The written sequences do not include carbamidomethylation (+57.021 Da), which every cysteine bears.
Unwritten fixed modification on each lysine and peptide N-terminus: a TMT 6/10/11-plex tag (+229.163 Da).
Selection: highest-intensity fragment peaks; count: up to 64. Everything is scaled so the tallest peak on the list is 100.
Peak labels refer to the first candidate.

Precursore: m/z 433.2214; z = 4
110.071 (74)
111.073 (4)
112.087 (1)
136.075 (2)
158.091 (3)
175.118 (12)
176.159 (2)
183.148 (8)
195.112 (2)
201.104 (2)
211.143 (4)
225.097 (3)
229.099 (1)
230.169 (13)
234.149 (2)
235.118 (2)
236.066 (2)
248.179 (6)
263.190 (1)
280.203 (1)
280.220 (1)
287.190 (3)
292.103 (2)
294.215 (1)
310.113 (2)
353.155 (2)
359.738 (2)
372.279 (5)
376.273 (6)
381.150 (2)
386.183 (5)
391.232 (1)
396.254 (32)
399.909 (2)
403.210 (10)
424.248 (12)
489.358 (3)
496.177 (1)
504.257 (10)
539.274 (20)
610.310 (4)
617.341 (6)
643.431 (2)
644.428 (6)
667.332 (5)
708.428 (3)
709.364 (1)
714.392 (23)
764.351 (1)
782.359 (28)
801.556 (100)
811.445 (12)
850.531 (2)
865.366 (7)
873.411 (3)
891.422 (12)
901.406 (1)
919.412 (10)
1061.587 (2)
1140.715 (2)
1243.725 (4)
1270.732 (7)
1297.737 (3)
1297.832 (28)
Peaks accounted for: 175.118 = y1, 403.210 = y3, 504.257 = y4, 617.341 = y5, 714.392 = y6, 811.445 = y7, 287.190 = b1, 424.248 = b2, 539.274 = b3, 610.310 = b4, 667.332 = b5, 782.359 = b6, 919.412 = b7, 158.091 = y1-NH3, 386.183 = y3-NH3, 764.351 = b6-H2O, 901.406 = b7-H2O, 396.254 = a2, 891.422 = a7, 183.148 = PI-CO internal, 195.112 = PP internal, 201.104 = PM-CO internal, 211.143 = PI internal, 229.099 = PM internal, 235.118 = HP internal, 310.113 = GDH internal, 381.150 = HDAG internal, 110.071 = imm. H, 112.087 = imm. R-NH3, 230.169 = cleaved tag, 111.073 = imm. H isotope
ID: GHDAGDHPPITPMR, 99%
Theoretical neutral mass: 1728.8569 Da
Intensity explained: 60%
Bonds covered: 12 of 13
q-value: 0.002
Protein: DNA topoisomerase (NEMVEDRAFT_v1g182679, A7RW77)
Protein's organism: Nematostella vectensis
Order taken from the database: P12-M13

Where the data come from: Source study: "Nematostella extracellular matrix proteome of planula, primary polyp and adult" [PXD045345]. Source species: Nematostella vectensis. The sample: material: decellularized mesoglea (extracellular matrix). Protease for the digest: trypsin. The spectra were recorded on Q Exactive.